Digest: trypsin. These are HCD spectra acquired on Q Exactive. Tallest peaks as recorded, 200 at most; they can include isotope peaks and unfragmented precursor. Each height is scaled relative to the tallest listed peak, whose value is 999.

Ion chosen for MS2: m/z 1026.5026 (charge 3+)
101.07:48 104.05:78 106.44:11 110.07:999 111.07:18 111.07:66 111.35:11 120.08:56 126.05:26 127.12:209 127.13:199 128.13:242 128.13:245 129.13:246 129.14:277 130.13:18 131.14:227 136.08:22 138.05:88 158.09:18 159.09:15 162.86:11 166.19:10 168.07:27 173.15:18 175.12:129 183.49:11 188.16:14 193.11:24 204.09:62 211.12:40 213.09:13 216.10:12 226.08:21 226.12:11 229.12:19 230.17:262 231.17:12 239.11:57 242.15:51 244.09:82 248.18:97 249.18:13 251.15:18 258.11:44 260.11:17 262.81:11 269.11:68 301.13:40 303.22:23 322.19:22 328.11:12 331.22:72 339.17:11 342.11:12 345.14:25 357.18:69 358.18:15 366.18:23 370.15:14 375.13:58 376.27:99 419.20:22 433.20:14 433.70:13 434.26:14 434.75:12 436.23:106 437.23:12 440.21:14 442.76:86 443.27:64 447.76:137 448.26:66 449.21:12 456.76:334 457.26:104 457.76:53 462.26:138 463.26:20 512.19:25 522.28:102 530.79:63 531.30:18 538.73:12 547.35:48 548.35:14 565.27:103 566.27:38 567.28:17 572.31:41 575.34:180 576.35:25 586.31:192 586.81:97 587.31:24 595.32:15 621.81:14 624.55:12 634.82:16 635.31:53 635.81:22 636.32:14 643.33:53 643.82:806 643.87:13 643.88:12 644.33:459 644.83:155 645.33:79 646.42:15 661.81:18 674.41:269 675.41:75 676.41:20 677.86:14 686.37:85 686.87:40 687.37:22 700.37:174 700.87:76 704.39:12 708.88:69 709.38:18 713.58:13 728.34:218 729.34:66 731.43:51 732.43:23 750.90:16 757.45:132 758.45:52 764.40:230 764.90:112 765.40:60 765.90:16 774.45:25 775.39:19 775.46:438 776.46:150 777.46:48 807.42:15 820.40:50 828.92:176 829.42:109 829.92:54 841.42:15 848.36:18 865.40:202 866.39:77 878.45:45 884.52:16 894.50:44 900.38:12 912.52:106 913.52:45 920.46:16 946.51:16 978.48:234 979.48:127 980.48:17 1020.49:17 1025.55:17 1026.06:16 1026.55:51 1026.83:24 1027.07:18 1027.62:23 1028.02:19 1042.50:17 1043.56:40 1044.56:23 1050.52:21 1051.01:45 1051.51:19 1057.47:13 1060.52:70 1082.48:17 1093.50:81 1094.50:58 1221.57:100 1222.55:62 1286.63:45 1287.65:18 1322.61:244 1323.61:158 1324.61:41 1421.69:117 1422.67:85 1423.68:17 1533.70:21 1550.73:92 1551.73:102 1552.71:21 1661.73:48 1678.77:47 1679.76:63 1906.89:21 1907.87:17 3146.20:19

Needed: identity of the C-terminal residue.
That is arginine (R).

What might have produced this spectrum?
(+229.16)-TMLVTHMQDLQEVTQDLHYENFR
Confidence: near certain
Close rivals: none close

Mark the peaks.
imm Q at 101.07; imm M at 104.05; imm H at 110.07; imm H 13C at 111.07; imm F at 120.08; tag reporter at 127.12; tag reporter at 127.13; tag reporter at 128.13; tag reporter at 128.13; tag reporter at 129.13; tag reporter at 129.14; tag reporter at 130.13; tag reporter at 131.14; imm Y at 136.08; y1-NH3 at 158.09; y1 at 175.12; int. TH-CO at 211.12; int. QD-CO at 216.10; int. DL at 229.12; intact tag at 230.17; intact tag 13C at 231.17; int. TH at 239.11; int. LQ at 242.15; int. QD at 244.09; int. LH at 251.15; int. QE at 258.11; int. MQ at 260.11; int. HM at 269.11; int. HY at 301.13; a1 at 303.22; y2 at 322.19; b1 at 331.22; int. TQD at 345.14; int. QDL at 357.18; int. QDL 13C at 358.18; int. DLH at 366.18; int. THM at 370.15; int. MQD at 375.13; y3-NH3 at 419.20; y6(2+) at 433.20; y6(2+) 13C at 433.70; a2 at 434.26; y3 at 436.23; y3 13C at 437.23; b6-H2O(2+) at 447.76; b6-H2O(2+) 13C at 448.26; b6(2+) at 456.76; b6(2+) 13C at 457.26; b6(2+) 13C2 at 457.76; b2 at 462.26; b2 13C at 463.26; int. HMQD at 512.19; b7(2+) at 522.28; a3 at 547.35; a3 13C at 548.35; y4 at 565.27; y4 13C at 566.27; b3 at 575.34; b3 13C at 576.35; b8(2+) at 586.31; b8(2+) 13C at 586.81; b8(2+) 13C2 at 587.31; b9-H2O(2+) at 634.82; b9-NH3(2+) at 635.31; b9(2+) at 643.82; b9(2+) 13C at 644.33; b9(2+) 13C2 at 644.83; b9(2+) 13C3 at 645.33; a4 at 646.42; y10(2+) at 661.81; b4 at 674.41; b4 13C at 675.41; b4 13C2 at 676.41; b10(2+) at 700.37; b10(2+) 13C at 700.87; y5 at 728.34; y5 13C at 729.34; b5-H2O at 757.45; b5-H2O 13C at 758.45; b11(2+) at 764.40; b11(2+) 13C at 764.90; b11(2+) 13C2 at 765.40; b11(2+) 13C3 at 765.90; b5 at 775.46; b5 13C at 776.46; b5 13C2 at 777.46; b12-NH3(2+) at 820.40; b12(2+) at 828.92; b12(2+) 13C at 829.42; b12(2+) 13C2 at 829.92; y6-NH3 at 848.36; y6 at 865.40; y6 13C at 866.39; b13(2+) at 878.45; a6 at 884.52; b6-H2O at 894.50; b6 at 912.52; b6 13C at 913.52; b14-NH3(2+) at 920.46; y7 at 978.48; y7 13C at 979.48; y7 13C2 at 980.48; prec-H2O(3+) at 1020.49; b7 at 1043.56; b7 13C at 1044.56; b16(2+) at 1050.52; b16(2+) 13C at 1051.01; b16(2+) 13C2 at 1051.51; y8 at 1093.50; y8 13C at 1094.50; y9 at 1221.57; b9 at 1286.63; b9 13C at 1287.65; y10 at 1322.61; y10 13C at 1323.61; y10 13C2 at 1324.61; y11 at 1421.69; y12-NH3 at 1533.70; y12 at 1550.73; y12 13C at 1551.73; y13 at 1678.77; y13 13C at 1679.76; y15 at 1906.89

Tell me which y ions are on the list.
y1, y2, y3, y4, y5, y6, y7, y8, y9, y10, y11, y12, y13 and y15.

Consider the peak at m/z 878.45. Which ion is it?
The ion observed at m/z 878.45 is b13(2+). It represents the first 13 residues (TMLVTHMQDLQEV), charge 2+.

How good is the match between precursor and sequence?
The mass error is -2.9 ppm, as the calculated m/z is 1026.5056.